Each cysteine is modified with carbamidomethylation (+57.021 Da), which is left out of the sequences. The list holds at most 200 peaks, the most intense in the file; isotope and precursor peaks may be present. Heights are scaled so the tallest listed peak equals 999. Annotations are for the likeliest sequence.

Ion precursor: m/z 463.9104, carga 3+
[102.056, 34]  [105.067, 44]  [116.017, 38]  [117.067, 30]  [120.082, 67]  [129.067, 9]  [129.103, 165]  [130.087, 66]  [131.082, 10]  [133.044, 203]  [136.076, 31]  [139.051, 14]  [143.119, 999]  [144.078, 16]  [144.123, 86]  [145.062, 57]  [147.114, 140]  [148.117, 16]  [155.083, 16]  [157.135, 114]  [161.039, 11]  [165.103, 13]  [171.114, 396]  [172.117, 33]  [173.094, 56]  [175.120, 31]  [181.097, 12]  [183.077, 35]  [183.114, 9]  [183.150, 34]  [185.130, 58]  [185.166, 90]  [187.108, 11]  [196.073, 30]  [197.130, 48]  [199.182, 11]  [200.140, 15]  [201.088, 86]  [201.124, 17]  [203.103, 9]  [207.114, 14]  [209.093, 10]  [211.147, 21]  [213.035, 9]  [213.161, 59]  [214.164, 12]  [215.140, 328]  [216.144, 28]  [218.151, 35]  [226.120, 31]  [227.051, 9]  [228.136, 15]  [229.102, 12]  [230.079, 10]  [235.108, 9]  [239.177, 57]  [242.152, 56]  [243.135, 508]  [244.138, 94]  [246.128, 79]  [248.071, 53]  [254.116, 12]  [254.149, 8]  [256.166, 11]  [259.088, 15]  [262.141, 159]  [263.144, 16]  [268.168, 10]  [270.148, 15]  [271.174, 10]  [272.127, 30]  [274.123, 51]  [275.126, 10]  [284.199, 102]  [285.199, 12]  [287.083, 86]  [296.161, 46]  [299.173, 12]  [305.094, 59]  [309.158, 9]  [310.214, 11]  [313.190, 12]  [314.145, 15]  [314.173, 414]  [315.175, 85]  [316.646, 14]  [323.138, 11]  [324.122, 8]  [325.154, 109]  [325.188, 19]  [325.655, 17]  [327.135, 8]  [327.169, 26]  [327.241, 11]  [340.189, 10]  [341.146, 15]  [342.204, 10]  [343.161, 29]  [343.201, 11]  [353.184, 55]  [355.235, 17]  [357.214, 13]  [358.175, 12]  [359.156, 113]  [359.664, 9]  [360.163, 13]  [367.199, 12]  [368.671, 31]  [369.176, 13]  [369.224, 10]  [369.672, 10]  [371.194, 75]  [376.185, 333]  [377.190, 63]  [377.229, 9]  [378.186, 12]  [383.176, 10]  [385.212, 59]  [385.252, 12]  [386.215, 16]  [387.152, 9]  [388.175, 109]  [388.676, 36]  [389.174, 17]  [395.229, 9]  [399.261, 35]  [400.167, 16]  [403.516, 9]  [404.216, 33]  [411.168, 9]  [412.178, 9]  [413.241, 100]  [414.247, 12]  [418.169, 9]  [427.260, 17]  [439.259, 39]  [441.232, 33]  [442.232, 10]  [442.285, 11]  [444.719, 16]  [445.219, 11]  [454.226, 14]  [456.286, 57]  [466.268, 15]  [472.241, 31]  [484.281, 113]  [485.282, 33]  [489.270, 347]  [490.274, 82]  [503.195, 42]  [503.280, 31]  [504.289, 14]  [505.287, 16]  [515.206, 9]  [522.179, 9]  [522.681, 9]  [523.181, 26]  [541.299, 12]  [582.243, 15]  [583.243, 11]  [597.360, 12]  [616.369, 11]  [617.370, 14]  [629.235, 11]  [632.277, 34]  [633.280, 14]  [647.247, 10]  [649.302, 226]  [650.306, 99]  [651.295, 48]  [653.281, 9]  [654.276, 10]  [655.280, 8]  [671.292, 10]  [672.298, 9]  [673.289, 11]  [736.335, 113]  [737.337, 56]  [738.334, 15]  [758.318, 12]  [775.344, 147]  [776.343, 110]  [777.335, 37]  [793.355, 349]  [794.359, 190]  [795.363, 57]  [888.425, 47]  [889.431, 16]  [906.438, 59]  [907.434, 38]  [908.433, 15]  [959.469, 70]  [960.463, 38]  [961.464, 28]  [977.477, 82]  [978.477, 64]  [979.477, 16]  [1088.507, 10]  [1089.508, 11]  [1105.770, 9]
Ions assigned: 147.114 y1 +K; 262.141 y2 +N[Deamidated]; 376.185 y3 +N; 489.270 y4 +L; 649.302 y5 +C; 325.154 y5 2+; 736.335 y6 +S; 368.671 y6 2+; 793.355 y7 +G; 906.438 y8 +L; 977.477 y9 +A; 171.114 b2 +AV; 284.199 b3 +L; 413.241 b4 +E; 484.281 b5 +A; 597.360 b6 +L; 129.103 y1-H2O; 130.087 y1-NH3; 358.175 y3-H2O; 359.156 y3-NH3; 472.241 y4-NH3; 632.277 y5-NH3; 359.664 y6-H2O 2+; 775.344 y7-H2O; 388.175 y7-H2O 2+; 888.425 y8-H2O; 444.719 y8-H2O 2+; 959.469 y9-H2O; 1088.507 y10-H2O; 395.229 b4-H2O; 466.268 b5-H2O; 143.119 a2; 456.286 a5; 117.067 GS-CO internal; 145.062 GS internal; 157.135 AL-CO internal; 173.094 EA-CO internal; 183.077 EA-H2O internal; 185.130 AL internal; 185.166 VL-CO internal; 200.140 LN-CO internal; 201.088 EA internal; 213.161 VL internal; 215.140 LE-CO internal; 228.136 LN internal; 230.079 NN[Deamidated] internal; 242.152 ALG internal; 243.135 LE internal; 246.128 CL-CO internal; 248.071 SC internal; 274.123 CL internal; 287.083 GSC-H2O internal; 296.161 LEA-H2O internal; 305.094 GSC internal; 314.173 LEA internal; 342.204 VLE internal; 343.161 LNN[Deamidated] internal; 371.194 EALG internal; 427.260 LEAL internal; 503.195 CLNN[Deamidated] internal; 102.056 imm. E; 133.044 imm. C(cam); 144.123 a2 isotope; 148.117 y1 isotope; 172.117 b2 isotope; 214.164 VL internal isotope; 216.144 LE-CO internal isotope; 244.138 LE internal isotope; 263.144 y2 isotope; 275.126 CL internal isotope; 285.199 b3 isotope; 315.175 LEA internal isotope; 325.655 y5 2+ isotope; 360.163 y3-NH3 isotope; 369.176 y6 2+ isotope; 377.190 y3 isotope; 388.676 y7-H2O 2+ isotope; 389.174 y7-H2O 2+ 2nd isotope; 414.247 b4 isotope; 445.219 y8-H2O 2+ isotope; 485.282 b5 isotope; 490.274 y4 isotope; 633.280 y5-NH3 isotope; 650.306 y5 isotope; 737.337 y6 isotope; 738.334 y6 2nd isotope; 776.343 y7-H2O isotope; 794.359 y7 isotope; 795.363 y7 2nd isotope; 889.431 y8-H2O isotope; 907.434 y8 isotope; 908.433 y8 2nd isotope; 978.477 y9 isotope; 979.477 y9 2nd isotope; 1089.508 y10-H2O isotope
Likeliest peptide: AVLEALGSCLNN[Deamidated]K 0.99
Mods: deamidation on N12 | Calculated mass: 1388.6970 Da | Explained intensity: 82% | Taxon: Homo sapiens | Precursor neutral mass: 1388.709 Da | Order not fixed by the main ion series: A1-V2

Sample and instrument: This sample is of Homo sapiens origin. The sample: method: Q Exactive, LC-MS/MS. The proteins underwent trypsin digestion. The peptide ions were fragmented by HCD.